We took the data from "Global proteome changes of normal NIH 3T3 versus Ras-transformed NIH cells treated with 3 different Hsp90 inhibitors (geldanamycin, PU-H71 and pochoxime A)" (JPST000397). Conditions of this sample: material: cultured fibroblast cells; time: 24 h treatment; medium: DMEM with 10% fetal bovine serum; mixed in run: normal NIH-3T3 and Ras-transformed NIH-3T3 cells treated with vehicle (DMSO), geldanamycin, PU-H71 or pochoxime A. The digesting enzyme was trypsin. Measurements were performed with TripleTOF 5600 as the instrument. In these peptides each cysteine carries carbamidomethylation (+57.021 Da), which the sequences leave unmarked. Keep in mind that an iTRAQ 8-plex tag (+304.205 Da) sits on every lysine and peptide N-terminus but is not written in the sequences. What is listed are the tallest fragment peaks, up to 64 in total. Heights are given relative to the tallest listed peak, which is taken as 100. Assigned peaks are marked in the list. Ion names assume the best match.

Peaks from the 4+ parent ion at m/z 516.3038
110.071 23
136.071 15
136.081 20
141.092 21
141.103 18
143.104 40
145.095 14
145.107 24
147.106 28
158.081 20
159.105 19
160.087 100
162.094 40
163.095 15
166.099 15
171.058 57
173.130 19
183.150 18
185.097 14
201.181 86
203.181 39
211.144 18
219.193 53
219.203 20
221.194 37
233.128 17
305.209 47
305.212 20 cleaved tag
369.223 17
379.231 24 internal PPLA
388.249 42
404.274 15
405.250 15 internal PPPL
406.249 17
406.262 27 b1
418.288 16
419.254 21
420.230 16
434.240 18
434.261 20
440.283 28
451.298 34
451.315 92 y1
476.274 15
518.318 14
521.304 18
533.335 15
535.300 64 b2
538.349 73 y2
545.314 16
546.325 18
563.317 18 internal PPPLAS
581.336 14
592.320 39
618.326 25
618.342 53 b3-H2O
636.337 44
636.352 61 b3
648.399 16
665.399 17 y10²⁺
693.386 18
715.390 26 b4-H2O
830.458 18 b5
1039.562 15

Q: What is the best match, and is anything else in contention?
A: TETPPPLASLNVSK (confident, 99%)

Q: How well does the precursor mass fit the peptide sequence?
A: With a calculated m/z of 516.3056, the error comes to -3.4 ppm.

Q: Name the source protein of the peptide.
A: Protein LSM12 (Lsm12, Q9D0R8), residues 73 to 86.

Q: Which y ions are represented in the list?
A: y1, y2 and y10.